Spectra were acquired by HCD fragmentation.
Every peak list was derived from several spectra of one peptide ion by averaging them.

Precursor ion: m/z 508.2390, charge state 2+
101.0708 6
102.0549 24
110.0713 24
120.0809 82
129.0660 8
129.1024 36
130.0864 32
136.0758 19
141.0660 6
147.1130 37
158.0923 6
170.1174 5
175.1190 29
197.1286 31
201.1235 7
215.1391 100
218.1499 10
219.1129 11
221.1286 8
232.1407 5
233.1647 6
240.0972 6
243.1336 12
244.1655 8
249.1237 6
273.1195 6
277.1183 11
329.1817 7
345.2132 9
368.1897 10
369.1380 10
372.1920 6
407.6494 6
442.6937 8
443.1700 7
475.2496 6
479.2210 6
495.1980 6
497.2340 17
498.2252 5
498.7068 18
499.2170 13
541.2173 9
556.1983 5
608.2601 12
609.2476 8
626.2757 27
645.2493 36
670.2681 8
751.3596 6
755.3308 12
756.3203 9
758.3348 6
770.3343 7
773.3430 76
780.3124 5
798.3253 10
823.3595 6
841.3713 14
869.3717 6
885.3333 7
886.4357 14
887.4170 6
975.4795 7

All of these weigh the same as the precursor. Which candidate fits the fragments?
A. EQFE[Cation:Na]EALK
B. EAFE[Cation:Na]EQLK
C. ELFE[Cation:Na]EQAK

It is C, ELFE[Cation:Na]EQAK. In terms of matched b and y ions, the counts are 4 for A, 3 for B and 10 for C.

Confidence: 99%
Matched peaks: 147.1130 = y1, 218.1499 = y2, 475.2496 = y4, 626.2757 = y5, 773.3430 = y6, 886.4357 = y7, 243.1336 = b2, 670.2681 = b5, 798.3253 = b6, 869.3717 = b7, 129.1024 = y1-H2O, 130.0864 = y1-NH3, 201.1235 = y2-NH3, 329.1817 = y3-NH3, 608.2601 = y5-H2O, 609.2476 = y5-NH3, 755.3308 = y6-H2O, 756.3203 = y6-NH3, 372.1920 = b3-H2O, 780.3124 = b6-H2O, 102.0549 = a1, 215.1391 = a2, 770.3343 = a6, 841.3713 = a7, 556.1983 = int(FE[Cation:Na]EQ), 101.0708 = imm Q, 120.0809 = imm F